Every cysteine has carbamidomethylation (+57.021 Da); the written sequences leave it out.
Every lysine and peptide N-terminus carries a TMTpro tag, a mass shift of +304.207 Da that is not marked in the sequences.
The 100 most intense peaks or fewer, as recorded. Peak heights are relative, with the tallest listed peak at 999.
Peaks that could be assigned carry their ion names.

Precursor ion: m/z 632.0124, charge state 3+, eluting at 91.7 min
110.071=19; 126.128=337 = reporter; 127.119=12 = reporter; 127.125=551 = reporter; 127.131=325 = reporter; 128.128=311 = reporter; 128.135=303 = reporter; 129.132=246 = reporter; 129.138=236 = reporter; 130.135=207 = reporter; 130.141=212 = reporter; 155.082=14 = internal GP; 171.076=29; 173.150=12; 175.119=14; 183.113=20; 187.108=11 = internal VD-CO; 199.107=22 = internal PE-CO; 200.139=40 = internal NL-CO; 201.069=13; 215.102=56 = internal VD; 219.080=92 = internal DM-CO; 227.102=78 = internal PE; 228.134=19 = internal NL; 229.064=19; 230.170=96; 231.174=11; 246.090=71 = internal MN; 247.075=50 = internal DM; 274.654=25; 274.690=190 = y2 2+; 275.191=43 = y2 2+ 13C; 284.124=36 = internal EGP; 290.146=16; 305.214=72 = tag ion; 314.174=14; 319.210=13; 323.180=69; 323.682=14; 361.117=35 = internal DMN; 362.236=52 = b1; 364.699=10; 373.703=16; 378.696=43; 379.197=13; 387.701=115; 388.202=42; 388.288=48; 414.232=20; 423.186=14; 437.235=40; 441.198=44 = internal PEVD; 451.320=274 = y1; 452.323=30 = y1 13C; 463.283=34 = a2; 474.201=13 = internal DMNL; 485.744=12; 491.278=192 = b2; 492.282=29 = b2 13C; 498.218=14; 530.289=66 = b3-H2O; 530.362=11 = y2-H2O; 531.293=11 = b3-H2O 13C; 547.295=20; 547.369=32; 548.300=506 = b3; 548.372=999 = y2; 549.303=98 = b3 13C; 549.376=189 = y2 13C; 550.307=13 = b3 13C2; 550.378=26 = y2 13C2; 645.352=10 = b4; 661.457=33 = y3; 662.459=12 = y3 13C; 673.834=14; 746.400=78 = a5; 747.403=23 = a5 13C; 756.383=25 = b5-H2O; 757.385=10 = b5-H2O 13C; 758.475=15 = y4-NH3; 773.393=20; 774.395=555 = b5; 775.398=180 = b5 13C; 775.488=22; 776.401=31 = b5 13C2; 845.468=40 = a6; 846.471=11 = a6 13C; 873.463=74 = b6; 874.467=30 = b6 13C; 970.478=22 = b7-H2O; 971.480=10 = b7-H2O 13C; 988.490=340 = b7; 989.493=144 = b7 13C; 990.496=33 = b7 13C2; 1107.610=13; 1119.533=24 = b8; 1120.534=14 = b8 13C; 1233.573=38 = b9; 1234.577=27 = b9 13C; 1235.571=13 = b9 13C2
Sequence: GEGPEVDMNLPK (high, 99%)
Mods: only the fixed ones
Monoisotopic mass: 1893.0163 Da
Error: -0.5 ppm
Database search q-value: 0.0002
Residues the ladder does not order: none

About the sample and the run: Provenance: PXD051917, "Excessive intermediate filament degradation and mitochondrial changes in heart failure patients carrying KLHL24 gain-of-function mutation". Sample origin: Homo sapiens. Enzyme: trypsin. The fragmentation method was HCD, and the measurements were made on Orbitrap Exploris 480.